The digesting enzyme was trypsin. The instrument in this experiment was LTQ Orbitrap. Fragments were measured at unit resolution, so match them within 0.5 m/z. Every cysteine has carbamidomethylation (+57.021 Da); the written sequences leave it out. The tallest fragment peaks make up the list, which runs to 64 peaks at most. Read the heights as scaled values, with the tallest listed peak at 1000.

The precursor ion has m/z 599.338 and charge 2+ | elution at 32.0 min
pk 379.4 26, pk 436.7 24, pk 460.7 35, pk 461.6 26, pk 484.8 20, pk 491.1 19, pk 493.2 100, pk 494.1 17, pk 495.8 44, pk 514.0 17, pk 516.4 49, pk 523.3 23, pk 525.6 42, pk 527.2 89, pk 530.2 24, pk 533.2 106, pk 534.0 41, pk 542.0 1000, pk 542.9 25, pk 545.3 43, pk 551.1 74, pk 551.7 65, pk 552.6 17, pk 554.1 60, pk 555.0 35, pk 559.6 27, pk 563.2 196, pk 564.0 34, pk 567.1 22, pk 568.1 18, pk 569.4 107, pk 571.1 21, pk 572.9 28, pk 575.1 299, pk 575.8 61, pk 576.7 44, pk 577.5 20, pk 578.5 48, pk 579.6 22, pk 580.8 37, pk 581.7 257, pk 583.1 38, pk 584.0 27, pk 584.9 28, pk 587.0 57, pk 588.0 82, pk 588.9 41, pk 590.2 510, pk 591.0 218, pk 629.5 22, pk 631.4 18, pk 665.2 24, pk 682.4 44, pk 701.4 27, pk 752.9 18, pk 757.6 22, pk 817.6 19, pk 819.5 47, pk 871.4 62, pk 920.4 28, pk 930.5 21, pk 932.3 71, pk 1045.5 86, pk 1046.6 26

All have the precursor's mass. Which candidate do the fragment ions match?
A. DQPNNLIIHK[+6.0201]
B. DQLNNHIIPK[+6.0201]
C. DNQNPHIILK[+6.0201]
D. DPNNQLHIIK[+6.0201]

Choice D (DPNNQLHIIK[+6.0201]).

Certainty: 99%
Annotation: 542.0: y(9)++, 590.2: precursor-H2O++, 569.4: b(5), 493.2: y(8)++, 1045.5: b(9), 516.4: y(4), 819.5: b(7), 682.4: b(6), 1046.6: b(9) iso1, 379.4: y(3), 629.5: y(5), 757.6: y(6)